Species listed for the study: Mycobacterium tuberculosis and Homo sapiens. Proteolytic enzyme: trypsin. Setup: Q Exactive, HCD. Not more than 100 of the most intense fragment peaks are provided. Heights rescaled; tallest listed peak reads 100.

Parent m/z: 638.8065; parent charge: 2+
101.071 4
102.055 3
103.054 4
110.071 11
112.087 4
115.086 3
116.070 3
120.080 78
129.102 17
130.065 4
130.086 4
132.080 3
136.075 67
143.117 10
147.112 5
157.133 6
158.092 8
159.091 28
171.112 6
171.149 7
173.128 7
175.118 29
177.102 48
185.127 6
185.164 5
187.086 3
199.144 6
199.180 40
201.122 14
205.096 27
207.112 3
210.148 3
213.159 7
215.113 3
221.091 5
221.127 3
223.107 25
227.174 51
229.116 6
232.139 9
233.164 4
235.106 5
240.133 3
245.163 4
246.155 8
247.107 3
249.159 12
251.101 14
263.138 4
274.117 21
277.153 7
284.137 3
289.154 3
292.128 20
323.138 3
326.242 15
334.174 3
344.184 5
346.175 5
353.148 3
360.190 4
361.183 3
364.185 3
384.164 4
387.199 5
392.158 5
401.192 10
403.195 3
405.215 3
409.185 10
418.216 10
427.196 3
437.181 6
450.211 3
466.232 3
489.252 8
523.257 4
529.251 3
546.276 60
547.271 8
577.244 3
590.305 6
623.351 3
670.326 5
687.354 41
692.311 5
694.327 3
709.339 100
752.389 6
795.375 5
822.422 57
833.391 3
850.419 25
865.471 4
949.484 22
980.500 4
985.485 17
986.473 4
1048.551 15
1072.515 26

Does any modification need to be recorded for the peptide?
No, nothing to report.

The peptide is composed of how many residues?
11 residues in total.

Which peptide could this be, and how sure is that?
1. GFSYLYGAWGR | 99%

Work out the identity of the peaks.
175.118 [y1+] | 232.139 [y2+] | 418.216 [y3+] | 489.252 [y4+] | 546.276 [y5+] | 709.339 [y6+] | 822.422 [y7+] | 985.485 [y8+] | 1072.515 [y9+] | 205.096 [b2+] | 292.128 [b3+] | 158.092 [y1-NH3+] | 215.113 [y2-NH3+] | 401.192 [y3-NH3+] | 529.251 [y5-NH3+] | 692.311 [y6-NH3+] | 187.086 [b2-H2O+] | 274.117 [b3-H2O+] | 437.181 [b4-H2O+] | 177.102 [a2+] | 207.112 [FS-CO internal] | 221.091 [YG internal] | 223.107 [SY-CO internal] | 235.106 [FS internal] | 249.159 [YL-CO internal] | 251.101 [SY internal] | 277.153 [YL internal] | 334.174 [LYG internal] | 346.175 [SYL-H2O internal] | 364.185 [SYL internal] | 405.215 [LYGA internal] | 112.087 [immonium R-NH3] | 120.080 [immonium F] | 136.075 [immonium Y] | 159.091 [immonium W]
Probably co-isolated: LLVVYPWTQR, charge 2, m/z 637.86; its peaks: 227.174 [b2+] | 326.242 [b3+] | 590.305 [y4+] | 687.354 [y5+] | 850.419 [y6+] | 949.484 [y7+] | 1048.551 [y8+]